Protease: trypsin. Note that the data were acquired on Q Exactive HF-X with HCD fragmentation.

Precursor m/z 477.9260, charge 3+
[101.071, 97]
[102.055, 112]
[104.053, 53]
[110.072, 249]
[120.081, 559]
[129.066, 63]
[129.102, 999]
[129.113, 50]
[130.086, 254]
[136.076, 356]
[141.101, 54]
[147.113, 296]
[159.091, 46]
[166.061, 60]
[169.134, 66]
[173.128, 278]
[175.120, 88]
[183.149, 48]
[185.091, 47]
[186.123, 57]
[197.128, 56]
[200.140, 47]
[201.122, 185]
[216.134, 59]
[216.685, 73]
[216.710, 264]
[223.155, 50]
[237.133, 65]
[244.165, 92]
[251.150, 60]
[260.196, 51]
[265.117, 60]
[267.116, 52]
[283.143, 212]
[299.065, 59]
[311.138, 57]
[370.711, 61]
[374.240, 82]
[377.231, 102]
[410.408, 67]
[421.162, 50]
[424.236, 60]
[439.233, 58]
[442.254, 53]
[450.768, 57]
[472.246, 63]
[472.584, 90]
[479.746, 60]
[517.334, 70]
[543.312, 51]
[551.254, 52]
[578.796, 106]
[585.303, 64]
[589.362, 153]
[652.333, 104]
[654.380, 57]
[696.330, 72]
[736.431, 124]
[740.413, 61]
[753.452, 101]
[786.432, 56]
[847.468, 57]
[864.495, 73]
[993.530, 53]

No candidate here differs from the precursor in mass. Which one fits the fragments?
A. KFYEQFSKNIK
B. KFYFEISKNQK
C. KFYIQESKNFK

A fits best. The b and y ion matches total 11 for A, 5 for B and 5 for C.

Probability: 99%
Fragment annotation:
* 129.102 = y1-H2O+
* 120.081 = immonium F
* 136.076 = immonium Y
* 147.113 = y1+
* 130.086 = y1-NH3+
* 589.362 = y5+
* 736.431 = y6+
* 102.055 = immonium E
* 578.796 = y9++
* 652.333 = y10++
* 101.071 = immonium Q
* 472.584 = precursor-NH3+++ iso1
* 374.240 = y3+
* 864.495 = y7+
* 696.330 = b5+
* 472.246 = precursor-NH3+++
* 424.236 = y7-NH3++
* 439.233 = b3+
* 847.468 = y7-NH3+
* 993.530 = y8+
* 551.254 = b4-NH3+
* 260.196 = y2+